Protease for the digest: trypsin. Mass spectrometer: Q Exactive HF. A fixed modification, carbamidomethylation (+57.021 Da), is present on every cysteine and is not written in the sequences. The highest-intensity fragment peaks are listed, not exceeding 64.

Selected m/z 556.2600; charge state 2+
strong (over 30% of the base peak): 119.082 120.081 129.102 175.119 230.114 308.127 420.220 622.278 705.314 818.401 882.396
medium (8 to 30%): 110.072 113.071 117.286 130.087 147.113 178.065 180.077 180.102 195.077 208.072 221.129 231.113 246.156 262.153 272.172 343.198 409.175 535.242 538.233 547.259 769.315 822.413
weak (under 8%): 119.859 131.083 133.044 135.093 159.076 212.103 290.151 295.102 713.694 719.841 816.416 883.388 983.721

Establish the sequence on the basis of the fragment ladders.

From precursor m/z 556.2600 and charge 2+, the neutral mass comes to 1110.505 Da.

y series, read from the C-terminus, beginning at water plus a proton (19.018):
y1 175.119: +156.101 = R
y2 262.153: +87.034 = S
y4 420.220: +158.067 = possibly A + S, or G + T
y5 535.242: +115.022 = D
y6 622.278: +87.036 = S
y7 769.315: +147.037 = M(+15.99)
y8 882.396: +113.081 = L/I
The gap from the last y ion to the whole peptide (MH+) is 229.12, which corresponds to possibly Q + T

b ladder, read from the N-terminal end, beginning with a proton (1.007):
b2 230.114: +229.107 = possibly Q + T
b3 343.198: +113.084 = L/I

These singly charged ions give only part of the sequence: [229.107]LM[+15.9949]SD[158.067]SR. I and L are not distinguished.

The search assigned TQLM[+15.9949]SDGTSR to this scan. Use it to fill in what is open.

229.107: TQ, 229.106 by calculation
158.067: GT, 158.069 by calculation
Peptide mass: 1110.498 Da (calculated).

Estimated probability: 90%
Ions assigned:
230.114	b2
818.401	y8-CH4SO
622.278	y6
420.220	y4
705.314	y7-CH4SO
882.396	y8
175.119	y1
769.315	y7
262.153	y2
343.198	b3
535.242	y5
212.103	b2-H2O